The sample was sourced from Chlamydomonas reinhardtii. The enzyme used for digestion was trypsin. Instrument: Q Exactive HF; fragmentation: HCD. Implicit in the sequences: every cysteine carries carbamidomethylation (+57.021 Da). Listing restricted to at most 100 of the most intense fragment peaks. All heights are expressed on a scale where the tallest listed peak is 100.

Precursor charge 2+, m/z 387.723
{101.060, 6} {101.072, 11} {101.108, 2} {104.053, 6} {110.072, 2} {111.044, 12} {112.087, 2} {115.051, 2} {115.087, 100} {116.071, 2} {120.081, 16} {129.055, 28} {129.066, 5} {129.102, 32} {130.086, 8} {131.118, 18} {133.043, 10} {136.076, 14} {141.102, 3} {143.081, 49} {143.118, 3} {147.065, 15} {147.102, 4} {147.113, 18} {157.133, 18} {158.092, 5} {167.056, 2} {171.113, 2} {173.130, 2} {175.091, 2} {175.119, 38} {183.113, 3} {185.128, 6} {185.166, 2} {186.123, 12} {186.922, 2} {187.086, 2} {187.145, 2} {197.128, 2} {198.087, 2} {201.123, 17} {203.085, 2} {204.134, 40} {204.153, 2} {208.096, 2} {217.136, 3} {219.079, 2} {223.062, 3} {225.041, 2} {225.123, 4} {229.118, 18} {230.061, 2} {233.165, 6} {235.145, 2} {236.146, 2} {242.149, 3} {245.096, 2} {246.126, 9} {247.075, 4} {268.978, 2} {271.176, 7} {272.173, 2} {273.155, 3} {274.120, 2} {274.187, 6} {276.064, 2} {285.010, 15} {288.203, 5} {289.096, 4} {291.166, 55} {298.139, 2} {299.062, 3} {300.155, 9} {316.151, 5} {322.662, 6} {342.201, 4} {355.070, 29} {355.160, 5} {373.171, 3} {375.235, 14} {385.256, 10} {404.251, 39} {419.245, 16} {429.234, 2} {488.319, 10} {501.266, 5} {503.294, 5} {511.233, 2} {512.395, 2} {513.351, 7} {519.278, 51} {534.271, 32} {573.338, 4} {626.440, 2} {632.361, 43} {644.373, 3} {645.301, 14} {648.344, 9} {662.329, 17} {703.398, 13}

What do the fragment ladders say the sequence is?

The precursor has m/z 387.723 and charge 2+, which gives a neutral mass of 773.431 Da.

Start at 19.018 (water plus a proton) and follow the y series from the C-terminus:
y1 147.113: +128.095 = K
y2 204.134: +57.021 = G
y3 291.166: +87.032 = S
y4 404.251: +113.085 = L/I
y5 519.278: +115.027 = D
y6 632.361: +113.083 = L/I
y7 703.398: +71.037 = A
Remainder from the last y ion to MH+: 71.04 = A

Record: peptide AALDLSGK, matched; mass 773.428 Da, calculated. Telling L from I takes more than these masses.

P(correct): 99%
Peak annotations: imm. K at 101.108 | a2 at 115.087 | y1-H2O at 129.102 | y1-NH3 at 130.086 | b2 at 143.081 | y1 at 147.113 | y2-H2O at 186.123 | y2 at 204.134 | y3-H2O at 273.155 | y3 at 291.166 | internal DLS-H2O at 298.139 | internal ALD at 300.155 | internal DLS at 316.151 | internal LDL at 342.201 | internal DLSG at 373.171 | y4 at 404.251 | internal LDLS at 429.234 | y5-H2O at 501.266 | y5 at 519.278 | y6 at 632.361 | y7 at 703.398